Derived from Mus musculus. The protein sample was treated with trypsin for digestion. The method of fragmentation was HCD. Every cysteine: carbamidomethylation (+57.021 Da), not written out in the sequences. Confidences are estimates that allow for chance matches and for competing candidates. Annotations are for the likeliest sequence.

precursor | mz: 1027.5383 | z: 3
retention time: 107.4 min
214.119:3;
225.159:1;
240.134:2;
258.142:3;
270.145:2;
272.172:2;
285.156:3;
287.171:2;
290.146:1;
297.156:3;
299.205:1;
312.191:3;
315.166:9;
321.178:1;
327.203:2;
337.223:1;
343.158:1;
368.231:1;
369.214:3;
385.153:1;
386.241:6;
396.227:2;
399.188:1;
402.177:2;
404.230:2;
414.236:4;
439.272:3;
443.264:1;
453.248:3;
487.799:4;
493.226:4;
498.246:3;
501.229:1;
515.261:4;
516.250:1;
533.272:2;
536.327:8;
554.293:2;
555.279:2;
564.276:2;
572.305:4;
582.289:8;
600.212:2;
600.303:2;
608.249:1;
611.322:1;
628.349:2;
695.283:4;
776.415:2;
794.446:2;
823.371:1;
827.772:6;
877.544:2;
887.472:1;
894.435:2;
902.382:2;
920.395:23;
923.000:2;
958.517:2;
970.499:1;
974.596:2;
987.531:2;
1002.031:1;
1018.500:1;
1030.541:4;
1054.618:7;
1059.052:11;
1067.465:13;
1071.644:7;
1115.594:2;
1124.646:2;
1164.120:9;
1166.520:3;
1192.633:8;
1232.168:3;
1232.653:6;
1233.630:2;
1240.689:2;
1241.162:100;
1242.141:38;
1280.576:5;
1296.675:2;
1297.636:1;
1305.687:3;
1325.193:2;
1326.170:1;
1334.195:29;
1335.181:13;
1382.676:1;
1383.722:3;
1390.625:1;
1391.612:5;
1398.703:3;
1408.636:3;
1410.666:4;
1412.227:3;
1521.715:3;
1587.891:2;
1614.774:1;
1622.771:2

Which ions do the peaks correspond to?
272.172  y2+
877.544  y8+
439.272  y8++
974.596  y9+
487.799  y9++
1071.644  y10+
536.327  y10++
1587.891  y15+
794.446  y15++
887.472  y17++
923.000  y18++
958.517  y19++
1002.031  y20++
1030.541  y21++
1059.052  y22++
1115.594  y23++
1164.120  y24++
1192.633  y25++
1241.162  y26++
1305.687  y27++
1334.195  y28++
1383.722  y29++
1412.227  y30++
258.142  b3+
315.166  b4+
414.236  b5+
600.303  b7+
1054.618  y10-NH3+
1232.168  y26-H2O++
1232.653  y26-NH3++
1296.675  y27-H2O++
1325.193  y28-H2O++
240.134  b3-H2O+
297.156  b4-H2O+
396.227  b5-H2O+
453.248  b6-H2O+
582.289  b7-H2O+
287.171  a4+
386.241  a5+
572.305  a7+
214.119  internal GVG
327.203  internal GLGV

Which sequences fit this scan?
SGLGVGEPGPLGGSAAGESQMGLPPPPAALRPR 0.99